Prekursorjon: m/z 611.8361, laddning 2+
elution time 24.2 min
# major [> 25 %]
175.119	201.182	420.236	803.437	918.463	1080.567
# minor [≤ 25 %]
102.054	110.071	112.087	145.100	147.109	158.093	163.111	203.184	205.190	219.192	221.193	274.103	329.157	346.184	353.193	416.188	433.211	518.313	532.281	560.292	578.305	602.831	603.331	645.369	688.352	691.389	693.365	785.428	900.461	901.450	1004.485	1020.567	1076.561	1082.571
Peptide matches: {"[iTRAQ8plex]-DGTLVSGGGR": "99%"}
PTMs: an iTRAQ 8-plex tag on the N-terminus
Molecular formula: C43[13C]7H87N16[15N]O18
Monoisotopic mass: 1221.6620 Da
Share of listed intensity explained: 51%
Bond coverage: 6 of 9
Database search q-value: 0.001
Observed mass: 1221.658 Da
Residues the ladder does not order: G2-T3
Interpreted peaks:
175.119 y1+
346.184 y4+
433.211 y5+
532.281 y6+
645.369 y7+
803.437 y9+
420.236 b1+
578.305 b3+
691.389 b4+
158.093 y1-NH3+
329.157 y4-NH3+
416.188 y5-NH3+
785.428 y9-H2O+
560.292 b3-H2O+
602.831 precursor-H2O++
603.331 precursor-NH3++
112.087 immonium R-NH3

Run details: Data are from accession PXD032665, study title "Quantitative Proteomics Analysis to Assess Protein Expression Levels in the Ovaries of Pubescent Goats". The biological material was derived from Capra hircus. The sample: strain: Anhui white goat; material: ovary; itraq mix: prepubertal and pubertal ovaries. The sample was digested using trypsin. Instrument used: Q Exactive HF.